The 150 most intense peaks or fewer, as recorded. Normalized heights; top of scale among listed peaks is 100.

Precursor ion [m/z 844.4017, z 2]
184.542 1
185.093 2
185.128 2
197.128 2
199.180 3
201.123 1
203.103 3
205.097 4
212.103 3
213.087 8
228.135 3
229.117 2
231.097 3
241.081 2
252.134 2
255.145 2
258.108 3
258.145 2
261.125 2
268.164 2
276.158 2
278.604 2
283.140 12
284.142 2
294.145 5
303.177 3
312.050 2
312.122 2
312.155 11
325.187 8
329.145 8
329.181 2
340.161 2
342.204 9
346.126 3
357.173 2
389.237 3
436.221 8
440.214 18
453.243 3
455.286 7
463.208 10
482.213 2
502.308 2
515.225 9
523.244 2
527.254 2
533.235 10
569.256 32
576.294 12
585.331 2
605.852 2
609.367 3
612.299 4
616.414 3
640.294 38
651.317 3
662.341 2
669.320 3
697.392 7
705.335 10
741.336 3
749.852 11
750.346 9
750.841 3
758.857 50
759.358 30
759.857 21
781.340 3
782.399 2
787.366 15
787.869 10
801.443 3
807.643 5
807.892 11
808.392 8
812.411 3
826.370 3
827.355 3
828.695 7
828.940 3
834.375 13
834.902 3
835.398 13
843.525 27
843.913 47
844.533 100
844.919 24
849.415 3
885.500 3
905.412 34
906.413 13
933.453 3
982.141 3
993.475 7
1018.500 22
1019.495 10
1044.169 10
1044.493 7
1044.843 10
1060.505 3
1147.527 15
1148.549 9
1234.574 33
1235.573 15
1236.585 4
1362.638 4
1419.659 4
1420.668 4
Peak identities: 303.177 y2 +QR | 463.208 y3 +C(cam) | 576.294 y4 +L | 705.335 y5 +E | 834.375 y6 +E | 905.412 y7 +A | 1018.500 y8 +I | 1147.527 y9 +E | 1234.574 y10 +S | 1362.638 y11 +Q | 1419.659 y12 +G | 758.857 y13 2+ +P | 787.366 y14 2+ +G | 268.164 b3 +LGP | 325.187 b4 +G | 453.243 b5 +Q | 669.320 b7 +SE | 782.399 b8 +I | 749.852 y13-H2O 2+ | 436.221 b5-NH3 | 523.244 b6-NH3 | 651.317 b7-H2O | 834.902 precursor-H2O 2+ | 835.398 precursor-NH3 2+ | 843.913 precursor 2+ | 185.128 int(IA) | 212.103 int(GPG) | 283.140 int(PGQ) | 340.161 int(GPGQ) | 612.299 int(PGQSEI) | 284.142 int(PGQ) isotope | 759.358 y13 2+ isotope | 759.857 y13 2+ 2nd isotope | 787.869 y14 2+ isotope | 906.413 y7 isotope | 1019.495 y8 isotope | 1235.573 y10 isotope | 1236.585 y10 2nd isotope | 1420.668 y12 isotope
Call: LGPGQSEIAEELC(cam)QR selected as M+1 - 90%
PTMs: carbamidomethylation on C13; Chemical formula: C69H115N21O26S; Bonds covered: 13 of 14; Protein match: Myomegalin (PDE4DIP, Q5VU43); Neutral mass: 1686.789 Da (M+1 peak)

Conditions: Sample species: Homo sapiens. Sample conditions: material: cell lysate tryptic digest; method: 1D RP UHPLC-MS/MS, 360 min gradient. Enzyme: trypsin. Fragmentation was carried out by HCD.